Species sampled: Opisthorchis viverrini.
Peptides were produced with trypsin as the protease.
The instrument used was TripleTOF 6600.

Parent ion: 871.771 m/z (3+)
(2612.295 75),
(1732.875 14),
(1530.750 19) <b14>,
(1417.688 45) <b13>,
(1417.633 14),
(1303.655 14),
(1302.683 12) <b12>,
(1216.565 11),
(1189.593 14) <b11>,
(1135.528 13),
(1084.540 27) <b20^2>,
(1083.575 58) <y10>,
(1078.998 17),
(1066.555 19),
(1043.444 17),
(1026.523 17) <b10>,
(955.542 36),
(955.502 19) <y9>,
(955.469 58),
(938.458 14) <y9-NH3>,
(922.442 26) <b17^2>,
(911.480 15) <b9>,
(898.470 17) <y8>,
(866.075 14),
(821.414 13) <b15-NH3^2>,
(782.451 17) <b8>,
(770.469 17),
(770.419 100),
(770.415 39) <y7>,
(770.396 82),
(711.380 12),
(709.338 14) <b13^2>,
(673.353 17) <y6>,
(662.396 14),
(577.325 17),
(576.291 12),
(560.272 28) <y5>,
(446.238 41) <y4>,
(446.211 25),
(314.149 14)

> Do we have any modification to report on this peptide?
No.

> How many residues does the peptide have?
It contains 24 residues.

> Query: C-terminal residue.
R = arginine.

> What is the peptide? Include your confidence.
DKGPSILAEDYLDIQGQPINPSSR
How sure: 99%

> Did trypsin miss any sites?
Cleavage was missed after K2, for a total of 1.

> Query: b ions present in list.
b8, b9, b10, b11, b12, b13, b14, b17 and b20.

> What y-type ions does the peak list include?
y4, y5, y6, y7, y8, y9 and y10.